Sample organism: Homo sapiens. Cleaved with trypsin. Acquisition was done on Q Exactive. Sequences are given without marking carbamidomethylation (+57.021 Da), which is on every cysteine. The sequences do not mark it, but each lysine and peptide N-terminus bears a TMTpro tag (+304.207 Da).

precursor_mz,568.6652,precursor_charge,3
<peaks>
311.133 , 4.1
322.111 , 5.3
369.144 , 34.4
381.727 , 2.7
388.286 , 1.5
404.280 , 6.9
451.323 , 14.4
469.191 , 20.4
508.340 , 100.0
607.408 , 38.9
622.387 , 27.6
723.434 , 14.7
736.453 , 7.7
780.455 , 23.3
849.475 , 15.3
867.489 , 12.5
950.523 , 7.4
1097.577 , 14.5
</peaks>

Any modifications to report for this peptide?
Negative.

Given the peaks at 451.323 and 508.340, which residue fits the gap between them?
Spacing 57.017 -> glycine (G), residue mass 57.021.

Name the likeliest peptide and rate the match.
{"VAFTGSTEVGK": 0.95}

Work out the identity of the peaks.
{"b1": 404.280, "y1": 451.323, "y2": 508.340, "y3": 607.408, "b3": 622.387, "b4": 723.434, "y4": 736.453, "b5": 780.455, "b6-H2O": 849.475, "b6": 867.489, "b7-H2O": 950.523, "b8": 1097.577}